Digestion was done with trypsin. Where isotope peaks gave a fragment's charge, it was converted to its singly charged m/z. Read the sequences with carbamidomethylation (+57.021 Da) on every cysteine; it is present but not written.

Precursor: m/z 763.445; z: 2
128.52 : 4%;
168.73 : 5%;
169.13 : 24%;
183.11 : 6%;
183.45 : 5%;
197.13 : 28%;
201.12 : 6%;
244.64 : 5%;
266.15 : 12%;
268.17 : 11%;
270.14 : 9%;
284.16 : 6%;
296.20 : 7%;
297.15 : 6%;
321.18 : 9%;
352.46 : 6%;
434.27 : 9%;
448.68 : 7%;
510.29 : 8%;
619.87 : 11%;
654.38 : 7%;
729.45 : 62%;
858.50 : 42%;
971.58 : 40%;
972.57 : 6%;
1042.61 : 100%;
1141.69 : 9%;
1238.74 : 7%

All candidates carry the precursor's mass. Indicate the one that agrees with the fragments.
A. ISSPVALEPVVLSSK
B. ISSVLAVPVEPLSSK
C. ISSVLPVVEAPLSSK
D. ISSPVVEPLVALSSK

Option A: ISSPVALEPVVLSSK. Matched b and y ions per candidate: 10 for A, 5 for B, 5 for C and 7 for D.

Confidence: 99%
Ions assigned:
internal-PV-CO: 169.13
b2-H2O: 183.11
internal-PV: 197.13
b2: 201.12
internal-SPV-H2O: 266.15
internal-PVA: 268.17
b3-H2O: 270.14
internal-SPV: 284.16
internal-PVV: 296.20
y3: 321.18
y4: 434.27
y12++: 619.87
y13-H2O++: 654.38
y7: 729.45
y8: 858.50
y9: 971.58
y10: 1042.61
y11: 1141.69
y12: 1238.74